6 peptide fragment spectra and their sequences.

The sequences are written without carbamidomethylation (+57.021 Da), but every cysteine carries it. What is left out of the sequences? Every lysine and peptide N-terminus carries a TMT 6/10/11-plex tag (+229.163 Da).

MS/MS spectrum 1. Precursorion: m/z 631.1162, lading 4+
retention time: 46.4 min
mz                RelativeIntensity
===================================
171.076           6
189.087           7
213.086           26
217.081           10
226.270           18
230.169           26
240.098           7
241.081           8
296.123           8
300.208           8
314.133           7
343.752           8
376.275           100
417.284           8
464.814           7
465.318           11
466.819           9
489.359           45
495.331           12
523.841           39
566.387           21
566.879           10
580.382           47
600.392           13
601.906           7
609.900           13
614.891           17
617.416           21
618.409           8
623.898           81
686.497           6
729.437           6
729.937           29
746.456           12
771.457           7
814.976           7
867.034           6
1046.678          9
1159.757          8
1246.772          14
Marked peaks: y1 +K (376.275); y2 +I (489.359); y3 +Q (617.416); y4 +E (746.456); b2 +KV (686.497); b2^2 (343.752); b3^2 +F (417.284); b4^2 +V (466.819); b5^2 +G (495.331); b6 +G (1046.678); b6^2 (523.841); b7 +L (1159.757); b7^2 (580.382); b8^2 +S (623.898); b10^2 +PD (729.937); y3-NH3 (600.392); y4-NH3 (729.437); b8-H2O^2 (614.891); b11-H2O^2 (771.457); b12-H2O^2 (814.976); int(TS-H2O) (171.076); int(TS) (189.087); int(PD) (213.086); int(DT) (217.081); int(PDT-H2O) (296.123); int(PDT) (314.133); whole tag (230.169)
Call: KVFVGGLSPDTSEEQIK (0.99)

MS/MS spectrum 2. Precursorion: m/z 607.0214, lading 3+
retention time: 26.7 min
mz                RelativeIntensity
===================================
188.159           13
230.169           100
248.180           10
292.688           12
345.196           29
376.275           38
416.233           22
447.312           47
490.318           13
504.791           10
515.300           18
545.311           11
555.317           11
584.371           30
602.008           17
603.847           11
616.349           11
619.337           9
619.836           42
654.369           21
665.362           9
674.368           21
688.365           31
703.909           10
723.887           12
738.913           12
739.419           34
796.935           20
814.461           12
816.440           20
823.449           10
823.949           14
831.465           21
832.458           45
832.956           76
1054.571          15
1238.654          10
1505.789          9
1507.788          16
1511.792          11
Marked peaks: y1 +K (376.275); y2 +N (490.318); y5 +PND (816.440); b3 +LSD (545.311); whole tag (230.169)
Call: LSDTKPNDNK (0.90)

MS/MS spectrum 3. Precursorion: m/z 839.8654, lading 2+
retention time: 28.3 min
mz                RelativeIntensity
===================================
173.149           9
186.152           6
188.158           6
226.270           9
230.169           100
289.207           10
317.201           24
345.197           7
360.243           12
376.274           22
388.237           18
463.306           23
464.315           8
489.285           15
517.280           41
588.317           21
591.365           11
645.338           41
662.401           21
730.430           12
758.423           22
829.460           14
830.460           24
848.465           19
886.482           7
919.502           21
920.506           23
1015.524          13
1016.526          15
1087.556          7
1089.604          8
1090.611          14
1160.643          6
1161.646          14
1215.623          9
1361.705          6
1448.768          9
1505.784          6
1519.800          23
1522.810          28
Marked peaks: y1 +K (376.274); b1 +D (345.197); a1 (317.201); whole tag (230.169)
Call: DFCSEDCCK (0.90)

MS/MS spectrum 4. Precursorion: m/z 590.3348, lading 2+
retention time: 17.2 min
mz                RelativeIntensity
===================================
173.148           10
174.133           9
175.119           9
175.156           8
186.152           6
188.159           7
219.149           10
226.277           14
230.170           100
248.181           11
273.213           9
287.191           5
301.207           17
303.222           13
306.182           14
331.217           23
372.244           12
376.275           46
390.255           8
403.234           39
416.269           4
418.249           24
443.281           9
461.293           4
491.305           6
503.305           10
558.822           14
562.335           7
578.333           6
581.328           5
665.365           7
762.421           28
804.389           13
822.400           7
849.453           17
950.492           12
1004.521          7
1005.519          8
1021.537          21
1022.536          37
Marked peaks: y1 +K (376.275); y2 +D (491.305); y3 +S (578.333); y4 +S (665.365); y5 +P (762.421); y6 +S (849.453); b1 +T (331.217); b2 +S (418.249); b6 (804.389); a1 (303.222); a2 (390.255); parent-H2O^2 (581.328); whole tag (230.170)
Call: TSPSSDK (0.99)

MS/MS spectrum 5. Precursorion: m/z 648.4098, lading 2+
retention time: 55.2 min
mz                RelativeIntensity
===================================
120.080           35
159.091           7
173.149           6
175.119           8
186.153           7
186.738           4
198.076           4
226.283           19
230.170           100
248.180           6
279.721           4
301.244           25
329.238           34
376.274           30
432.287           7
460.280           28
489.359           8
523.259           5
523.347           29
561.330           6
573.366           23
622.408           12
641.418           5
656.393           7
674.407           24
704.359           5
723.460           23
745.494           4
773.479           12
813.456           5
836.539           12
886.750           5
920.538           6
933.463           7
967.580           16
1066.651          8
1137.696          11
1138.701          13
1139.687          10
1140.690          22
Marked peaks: y1 +K (376.274); y2 +F (523.347); y3 +V (622.408); y4 +T (723.460); y5 +L (836.539); y6 +M (967.580); b1 +V (329.238); b2 +M (460.280); b3 +L (573.366); b4 +T (674.407); b5 +V (773.479); b6 +F (920.538); b4-H2O (656.393); a1 (301.244); a2 (432.287); imm(F) (120.080); whole tag (230.170)
Call: VMLTVFK (0.99)

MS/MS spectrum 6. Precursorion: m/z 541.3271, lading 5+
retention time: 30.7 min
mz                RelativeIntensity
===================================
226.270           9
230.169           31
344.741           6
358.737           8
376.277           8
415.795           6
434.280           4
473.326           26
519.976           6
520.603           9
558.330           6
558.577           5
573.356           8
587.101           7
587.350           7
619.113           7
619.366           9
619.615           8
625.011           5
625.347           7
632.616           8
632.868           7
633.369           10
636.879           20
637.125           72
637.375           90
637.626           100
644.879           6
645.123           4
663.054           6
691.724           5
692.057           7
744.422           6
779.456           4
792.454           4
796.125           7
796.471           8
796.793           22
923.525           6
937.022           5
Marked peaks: y1 +K (376.277); y2 +P (473.326); y3^2 +K (415.795); y5^2 +WE (573.356); y10^3 (663.054); b2^2 +EK (358.737); b7^2 (779.456); b7^3 (519.976); b9^2 +WE (937.022); b9^3 (625.011); whole tag (230.169); b9^3 13C (625.347)
Call: EKPKEEEWEKPK (0.90)

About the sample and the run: Species of origin: Homo sapiens. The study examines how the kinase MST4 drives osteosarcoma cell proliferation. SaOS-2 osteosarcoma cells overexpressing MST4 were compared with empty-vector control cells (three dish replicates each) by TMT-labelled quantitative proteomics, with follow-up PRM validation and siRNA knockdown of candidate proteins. Experimental condition: strain: SaOS-2; material: osteosarcoma cells; tmt mix: MST4 overexpression and empty vector control, three replicates each. The enzyme used for digestion was trypsin. For these measurements the instrument was Orbitrap Fusion and fragmentation was done by HCD.